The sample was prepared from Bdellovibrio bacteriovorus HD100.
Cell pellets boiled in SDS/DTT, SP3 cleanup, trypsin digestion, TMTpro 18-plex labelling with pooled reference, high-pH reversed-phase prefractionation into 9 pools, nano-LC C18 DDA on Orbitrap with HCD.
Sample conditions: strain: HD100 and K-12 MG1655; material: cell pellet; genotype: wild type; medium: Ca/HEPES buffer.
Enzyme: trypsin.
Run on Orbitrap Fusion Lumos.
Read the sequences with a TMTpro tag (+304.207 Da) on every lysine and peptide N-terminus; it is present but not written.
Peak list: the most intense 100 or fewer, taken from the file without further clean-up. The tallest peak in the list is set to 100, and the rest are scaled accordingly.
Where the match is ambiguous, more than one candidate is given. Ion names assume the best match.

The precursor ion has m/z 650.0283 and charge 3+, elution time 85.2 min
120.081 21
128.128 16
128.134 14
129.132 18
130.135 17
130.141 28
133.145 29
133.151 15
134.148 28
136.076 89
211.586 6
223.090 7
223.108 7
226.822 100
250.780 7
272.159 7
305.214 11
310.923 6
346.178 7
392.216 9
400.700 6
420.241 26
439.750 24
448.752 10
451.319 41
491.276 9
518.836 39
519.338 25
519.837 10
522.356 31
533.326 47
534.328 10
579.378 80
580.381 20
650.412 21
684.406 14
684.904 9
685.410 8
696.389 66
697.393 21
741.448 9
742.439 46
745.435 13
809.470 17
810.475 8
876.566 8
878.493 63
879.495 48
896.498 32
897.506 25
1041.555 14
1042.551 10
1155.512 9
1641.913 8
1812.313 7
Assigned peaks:
451.319  y1 +K
522.356  y2 +A
579.378  y3 +G
742.439  y4 +Y
420.241  b1 +D
533.326  b2 +I
696.389  b3 +Y
809.470  b4 +L
896.498  b5 +S
878.493  b5-H2O
1041.555  b6-H2O
120.081  immonium F
136.076  immonium Y
305.214  tag ion
128.128  reporter ion
128.134  reporter ion
129.132  reporter ion
130.135  reporter ion
130.141  reporter ion
133.145  reporter ion
133.151  reporter ion
134.148  reporter ion
534.328  b2 isotope
580.381  y3 isotope
697.393  b3 isotope
810.475  b4 isotope
879.495  b5-H2O isotope
897.506  b5 isotope
1042.551  b6-H2O isotope
Interpretation: DIYLSYFYGAK
Probability: 99%
Other candidates: n/a
Modifications: only the fixed ones; Theoretical neutral mass: 1947.0639 Da; Share of listed intensity explained: 70%; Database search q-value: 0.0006; Observed mass: 1947.063 Da